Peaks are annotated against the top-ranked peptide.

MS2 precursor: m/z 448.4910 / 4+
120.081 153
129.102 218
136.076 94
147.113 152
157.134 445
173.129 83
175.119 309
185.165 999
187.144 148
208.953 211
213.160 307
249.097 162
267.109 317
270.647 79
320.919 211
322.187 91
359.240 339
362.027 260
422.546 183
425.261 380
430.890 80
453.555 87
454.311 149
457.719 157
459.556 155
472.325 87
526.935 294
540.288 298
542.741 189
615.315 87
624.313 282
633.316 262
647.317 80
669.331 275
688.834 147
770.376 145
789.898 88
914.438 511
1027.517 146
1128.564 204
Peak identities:
- 175.119: y(1)
- 425.261: y(3)
- 540.288: y(4)
- 270.647: y(4)(2+)
- 669.331: y(5)
- 770.376: y(6)
- 914.438: y(8)
- 457.719: y(8)(2+)
- 1027.517: y(9)
- 1128.564: y(10)
- 633.316: y(11)(2+)
- 422.546: y(11)(3+)
- 789.898: y(14)(2+)
- 526.935: y(14)(3+)
- 213.160: b(2)
- 624.313: y(11)-18(2+)
- 688.834: y(12)-18(2+)
- 185.165: a(2)
- 249.097: internal EH-18
- 267.109: internal EH
Likeliest peptide: LVAIEHTLGSTEDHLR
Confidence in the match: 99%
Modified residues: none
Mass error: +1.5 ppm
Share of listed intensity explained: 63%
Cleavages seen: 10 of 15
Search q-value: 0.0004
Neutral mass: 1789.935 Da

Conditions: Proteins were cut into peptides with trypsin. The measurements used Q Exactive as the mass spectrometer and HCD for fragmentation.